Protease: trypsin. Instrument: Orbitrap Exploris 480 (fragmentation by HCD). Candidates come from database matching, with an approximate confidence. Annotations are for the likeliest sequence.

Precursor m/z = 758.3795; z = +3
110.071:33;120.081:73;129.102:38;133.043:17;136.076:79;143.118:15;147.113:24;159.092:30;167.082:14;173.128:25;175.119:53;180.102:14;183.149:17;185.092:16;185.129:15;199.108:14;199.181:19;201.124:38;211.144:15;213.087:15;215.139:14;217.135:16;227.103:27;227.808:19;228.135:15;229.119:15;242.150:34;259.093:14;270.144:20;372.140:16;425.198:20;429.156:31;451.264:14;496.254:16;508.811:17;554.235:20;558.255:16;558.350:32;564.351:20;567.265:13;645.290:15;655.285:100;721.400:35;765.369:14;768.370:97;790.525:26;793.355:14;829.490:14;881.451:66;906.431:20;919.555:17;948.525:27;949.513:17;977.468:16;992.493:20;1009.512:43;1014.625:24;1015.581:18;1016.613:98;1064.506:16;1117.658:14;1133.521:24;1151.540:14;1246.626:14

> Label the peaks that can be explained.
* 175.119 = y1 +R
* 425.198 = y3 +CF
* 554.235 = y4 +E
* 655.285 = y5 +T
* 768.370 = y6 +I
* 881.451 = y7 +L
* 1009.512 = y8 +Q
* 213.087 = b2 +DP
* 793.355 = b7
* 906.431 = b8 +L
* 977.468 = b9 +A
* 1064.506 = b10 +S
* 1151.540 = b11 +S
* 992.493 = y8-NH3
* 496.254 = y8-H2O++
* 1133.521 = b11-H2O
* 567.265 = b11-H2O++
* 1246.626 = b12-H2O
* 185.092 = a2
* 173.128 = internal-SL-CO
* 185.129 = internal-LA
* 201.124 = internal-SL
* 215.139 = internal-IT
* 228.135 = internal-QV
* 229.119 = internal-VE
* 242.150 = internal-LQ
* 110.071 = imm H
* 120.081 = imm F

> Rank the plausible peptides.
DPSQVEHLASSLQLITECFR - 0.99

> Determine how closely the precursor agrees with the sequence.
The theoretical m/z is 758.3792, which gives an error of +0.4 ppm.

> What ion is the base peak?
The ion observed at m/z 655.285 is y5. It represents the last 5 residues (TECFR), charge 1+.

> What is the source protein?
Ataxin-10 (Atxn10, P28658), residues 67 to 86.